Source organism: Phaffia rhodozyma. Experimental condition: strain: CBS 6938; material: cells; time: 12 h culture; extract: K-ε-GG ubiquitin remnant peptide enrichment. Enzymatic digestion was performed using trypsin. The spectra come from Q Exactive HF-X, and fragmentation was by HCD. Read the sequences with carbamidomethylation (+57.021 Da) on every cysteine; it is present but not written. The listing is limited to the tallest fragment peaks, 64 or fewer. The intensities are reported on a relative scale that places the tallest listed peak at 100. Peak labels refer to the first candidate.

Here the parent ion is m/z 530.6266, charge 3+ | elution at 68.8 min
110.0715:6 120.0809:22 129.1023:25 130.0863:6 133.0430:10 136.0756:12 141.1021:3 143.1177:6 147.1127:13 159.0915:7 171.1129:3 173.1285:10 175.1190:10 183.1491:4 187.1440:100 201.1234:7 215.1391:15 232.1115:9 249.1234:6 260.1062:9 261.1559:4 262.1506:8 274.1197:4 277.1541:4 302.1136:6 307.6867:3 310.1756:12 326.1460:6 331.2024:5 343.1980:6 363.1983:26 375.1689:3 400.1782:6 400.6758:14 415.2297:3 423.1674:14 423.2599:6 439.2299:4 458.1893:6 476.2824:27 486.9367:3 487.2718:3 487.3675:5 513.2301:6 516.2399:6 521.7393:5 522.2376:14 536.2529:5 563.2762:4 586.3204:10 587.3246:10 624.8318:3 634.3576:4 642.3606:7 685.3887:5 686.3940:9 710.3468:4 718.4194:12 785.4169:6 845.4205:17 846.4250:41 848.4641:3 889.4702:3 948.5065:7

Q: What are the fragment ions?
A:
| m/z | ion |
|---|---|
| 175.1190 | y1 |
| 262.1506 | y2 |
| 363.1983 | y3 |
| 476.2824 | y4 |
| 718.4194 | y5 |
| 948.5065 | y7 |
| 343.1980 | b3 |
| 642.3606 | b5 |
| 415.2297 | y6-H2O++ |
| 159.0915 | Imm-W |

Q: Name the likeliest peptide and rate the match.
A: KVDWLTEK[GG]LTSR [almost certain]